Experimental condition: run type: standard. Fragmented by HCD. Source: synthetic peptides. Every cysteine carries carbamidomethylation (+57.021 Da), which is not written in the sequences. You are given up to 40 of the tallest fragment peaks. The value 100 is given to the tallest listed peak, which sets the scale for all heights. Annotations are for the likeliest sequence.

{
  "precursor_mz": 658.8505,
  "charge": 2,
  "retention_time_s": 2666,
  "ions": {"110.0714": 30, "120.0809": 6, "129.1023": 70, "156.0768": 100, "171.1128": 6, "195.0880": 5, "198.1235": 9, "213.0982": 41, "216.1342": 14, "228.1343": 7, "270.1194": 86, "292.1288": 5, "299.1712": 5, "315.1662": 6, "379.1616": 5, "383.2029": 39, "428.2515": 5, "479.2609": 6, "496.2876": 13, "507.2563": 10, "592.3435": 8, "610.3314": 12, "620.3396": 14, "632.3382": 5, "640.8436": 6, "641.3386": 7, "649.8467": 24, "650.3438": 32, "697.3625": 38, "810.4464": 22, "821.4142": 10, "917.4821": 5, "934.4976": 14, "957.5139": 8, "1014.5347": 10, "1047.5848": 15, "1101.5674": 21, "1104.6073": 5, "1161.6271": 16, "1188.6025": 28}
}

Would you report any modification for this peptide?
No reportable modification.

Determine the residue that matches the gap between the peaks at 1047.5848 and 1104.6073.
The residue matching the gap of 57.0225 is glycine (G), residue mass 57.0215.

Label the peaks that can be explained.
y1 +H = 156.08, y2 +G = 213.10, y3 +G = 270.12, y4 +L = 383.20, y5 +L = 496.29, y6 +N = 610.33, y7 +S = 697.36, y8 +L = 810.45, y9 +F = 957.51, y9++ = 479.26, y10 +G = 1014.53, y11 +S = 1101.57, y12 +S = 1188.60, b2 +KS = 216.13, b5 +SGF = 507.26, b6 +L = 620.34, b8 +SN = 821.41, b9 +L = 934.50, b10 +L = 1047.58, b11 +G = 1104.61, b12 +G = 1161.63, y2-H2O = 195.09, b2-H2O = 198.12, a6 = 592.34, p-H2O++ = 649.85, p-NH3++ = 650.34, LG internal = 171.11, NL internal = 228.13, SGF internal = 292.13, LSN internal = 315.17, SSGF internal = 379.16, LSNL internal = 428.25, Imm-H = 110.07, Imm-F = 120.08

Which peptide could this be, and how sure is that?
KSSGFLSNLLGGH
Posterior probability: 0.99

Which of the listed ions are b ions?
b2, b5, b6, b8, b9, b10, b11 and b12.

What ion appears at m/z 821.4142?
That's b8 at m/z 821.4142, in other words the first 8 residues (KSSGFLSN), charge 1+.